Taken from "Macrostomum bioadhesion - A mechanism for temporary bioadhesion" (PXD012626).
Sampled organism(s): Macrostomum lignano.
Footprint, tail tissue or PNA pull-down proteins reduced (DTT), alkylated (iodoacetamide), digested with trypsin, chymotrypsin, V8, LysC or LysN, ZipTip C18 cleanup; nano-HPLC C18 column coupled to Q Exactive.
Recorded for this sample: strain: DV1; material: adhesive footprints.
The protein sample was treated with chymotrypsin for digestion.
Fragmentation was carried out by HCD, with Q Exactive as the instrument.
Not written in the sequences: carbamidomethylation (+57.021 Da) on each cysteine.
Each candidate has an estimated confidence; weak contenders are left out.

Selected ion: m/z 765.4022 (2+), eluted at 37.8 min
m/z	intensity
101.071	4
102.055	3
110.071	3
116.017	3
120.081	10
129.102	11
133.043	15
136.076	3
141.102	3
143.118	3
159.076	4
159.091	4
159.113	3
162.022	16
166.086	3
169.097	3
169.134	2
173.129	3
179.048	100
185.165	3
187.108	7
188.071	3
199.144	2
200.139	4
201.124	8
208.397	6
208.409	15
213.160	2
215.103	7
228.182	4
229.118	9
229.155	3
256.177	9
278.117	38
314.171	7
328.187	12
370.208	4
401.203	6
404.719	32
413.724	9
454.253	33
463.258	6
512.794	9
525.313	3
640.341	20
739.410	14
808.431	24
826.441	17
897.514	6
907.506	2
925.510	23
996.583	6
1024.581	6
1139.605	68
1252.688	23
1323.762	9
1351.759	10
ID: RVPTADVSVVDLVC
ID confidence: 0.99
Chemical formula: C65H112N18O22S | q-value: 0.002 | Residues the ladder does not order: R1-V2, P3-A5
Assignments: 179.048 (y(1)), 1139.605 (b(11)), 278.117 (y(2)), 454.253 (b(9)-18(2+)), 404.719 (b(8)-18(2+)), 808.431 (b(8)-18), 1252.688 (b(12)), 925.510 (b(9)), 640.341 (b(6)), 826.441 (b(8)), 133.043 (C(cam) immonium), 739.410 (b(7)), 328.187 (int(VDL)), 1351.759 (b(13)), 413.724 (b(8)(2+)), 229.118 (int(DL)), 512.794 (b(10)(2+)), 256.177 (b(2)), 1323.762 (a(13)), 201.124 (int(DL-28)), 314.171 (int(VVD)), 215.103 (int(DV)), 187.108 (int(VS)), 996.583 (a(10)), 1024.581 (b(10)), 401.203 (int(DVSV)), 463.258 (b(9)(2+)), 897.514 (a(9)), 370.208 (b(7)(2+)), 228.182 (a(2)), 185.165 (int(LV-28)), 525.313 (b(5)), 159.113 (int(VS-28)), 169.097 (int(VS-18)), 213.160 (int(LV)), 199.144 (int(VV)), 907.506 (b(9)-18)